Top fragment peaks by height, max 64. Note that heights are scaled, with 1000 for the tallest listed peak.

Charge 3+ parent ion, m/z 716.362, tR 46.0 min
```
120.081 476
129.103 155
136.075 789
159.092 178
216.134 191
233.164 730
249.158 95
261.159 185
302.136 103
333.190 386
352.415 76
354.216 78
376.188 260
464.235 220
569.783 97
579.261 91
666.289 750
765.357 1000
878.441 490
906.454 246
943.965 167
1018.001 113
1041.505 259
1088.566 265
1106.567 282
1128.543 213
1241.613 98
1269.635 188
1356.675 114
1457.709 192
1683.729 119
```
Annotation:
  333.190 y2+ +WK
  464.235 y3+ +M
  579.261 y4+ +D
  666.289 y5+ +S
  765.357 y6+ +V
  878.441 y7+ +I
  1041.505 y8+ +Y
  1128.543 y9+ +S
  1241.613 y10+ +I
  1356.675 y11+ +D
  1457.709 y12+ +T
  943.965 y16++
  261.159 b2+ +LF
  376.188 b3+ +D
  906.454 b8+
  1106.567 b10+ +IS
  1269.635 b11+ +Y
  129.103 y1-H2O+
  1088.566 b10-H2O+
  233.164 a2+
  216.134 int. SK
  302.136 int. DVS
  120.081 imm. F
  136.075 imm. Y
  159.092 imm. W
Putative peptide: LFDVSKTDISYIVSDMWK (high, 99%)
Molecular formula: C99H151N21O30S
Monoisotopic mass: 2146.0656 Da
Intensity explained: 93%
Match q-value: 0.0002
Species: Eubacterium maltosivorans
Precursor neutral mass: 2146.064 Da
Residues whose order the peaks leave open: L1-F2, V4-K6, W17-K18

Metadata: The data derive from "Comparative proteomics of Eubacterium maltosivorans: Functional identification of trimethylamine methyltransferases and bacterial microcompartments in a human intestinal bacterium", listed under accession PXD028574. The sample was prepared from Eubacterium maltosivorans. Experimental condition: material: cells; medium: basal medium with 2.5 g/L peptone and 2.5 g/L yeast extract; time: late exponential phase. Proteins were cut into peptides with trypsin. Instrument: Orbitrap Exploris 480; fragmentation: HCD.